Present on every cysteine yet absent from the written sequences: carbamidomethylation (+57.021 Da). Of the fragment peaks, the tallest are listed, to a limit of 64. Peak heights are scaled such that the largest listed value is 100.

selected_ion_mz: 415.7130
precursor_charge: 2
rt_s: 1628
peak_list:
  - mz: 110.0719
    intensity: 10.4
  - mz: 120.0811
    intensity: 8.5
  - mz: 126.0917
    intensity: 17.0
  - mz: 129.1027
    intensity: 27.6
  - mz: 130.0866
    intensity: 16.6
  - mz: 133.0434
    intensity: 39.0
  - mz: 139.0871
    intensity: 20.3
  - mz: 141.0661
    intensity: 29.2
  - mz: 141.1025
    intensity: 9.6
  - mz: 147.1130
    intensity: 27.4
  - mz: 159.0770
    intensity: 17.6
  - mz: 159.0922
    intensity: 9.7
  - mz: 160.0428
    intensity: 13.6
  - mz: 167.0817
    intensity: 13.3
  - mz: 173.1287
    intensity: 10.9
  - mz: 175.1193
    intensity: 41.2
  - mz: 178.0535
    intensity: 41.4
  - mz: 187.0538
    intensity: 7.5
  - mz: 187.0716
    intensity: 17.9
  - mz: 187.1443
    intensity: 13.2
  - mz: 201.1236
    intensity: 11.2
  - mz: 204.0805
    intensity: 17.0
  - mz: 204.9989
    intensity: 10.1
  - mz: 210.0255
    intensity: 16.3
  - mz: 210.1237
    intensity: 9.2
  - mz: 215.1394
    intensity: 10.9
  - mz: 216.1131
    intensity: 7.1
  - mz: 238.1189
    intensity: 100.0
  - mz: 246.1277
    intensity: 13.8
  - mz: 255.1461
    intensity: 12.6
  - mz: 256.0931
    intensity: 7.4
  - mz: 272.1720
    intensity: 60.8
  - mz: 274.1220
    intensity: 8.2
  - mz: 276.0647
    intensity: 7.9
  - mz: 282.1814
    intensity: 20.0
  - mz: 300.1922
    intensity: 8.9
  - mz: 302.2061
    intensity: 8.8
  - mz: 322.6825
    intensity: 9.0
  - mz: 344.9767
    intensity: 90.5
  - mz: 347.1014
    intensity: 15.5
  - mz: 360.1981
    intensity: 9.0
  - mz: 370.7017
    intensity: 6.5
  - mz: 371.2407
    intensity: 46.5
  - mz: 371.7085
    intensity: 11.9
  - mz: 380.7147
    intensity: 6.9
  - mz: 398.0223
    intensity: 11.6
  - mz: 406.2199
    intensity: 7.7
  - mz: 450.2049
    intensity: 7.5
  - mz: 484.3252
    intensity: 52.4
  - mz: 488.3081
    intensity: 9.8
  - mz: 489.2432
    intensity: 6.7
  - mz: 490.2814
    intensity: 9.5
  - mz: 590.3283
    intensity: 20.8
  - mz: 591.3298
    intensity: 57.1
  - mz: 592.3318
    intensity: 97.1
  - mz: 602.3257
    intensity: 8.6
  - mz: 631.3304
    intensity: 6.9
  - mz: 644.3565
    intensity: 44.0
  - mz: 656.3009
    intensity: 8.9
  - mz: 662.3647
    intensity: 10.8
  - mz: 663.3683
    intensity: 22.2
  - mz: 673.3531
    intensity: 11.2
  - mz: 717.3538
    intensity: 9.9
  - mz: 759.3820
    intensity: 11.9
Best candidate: ADCLVPR
Chance of being right: 0.99
Backbone bonds with an ion: 6 of 6
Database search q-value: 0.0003
Protein: Inositol 1,4,5-trisphosphate-gated calcium channel ITPR2 (ITPR2, Q14571)
Protein positions: 377-383
Taxon: Homo sapiens
Order not shown by the fragments: none
Matched peaks: immonium C(cam) 133.0434; a2 159.0770; y1 175.1193; b2 187.0716; y2-NH3 255.1461; y2 272.1720; y5 2+ 322.6825; b3 347.1014; y3 371.2407; y4 484.3252; y5 644.3565; y6 759.3820

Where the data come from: Source species: Homo sapiens. Recorded for this sample: strain: NB4; material: cells; genotype: BirA* ligase only (control); extract: neutravidin pulldown of biotinylated proteins; method: BioID, label-free DDA, Q Exactive HF-X. The proteins were cleaved with trypsin. Acquired with HCD fragmentation.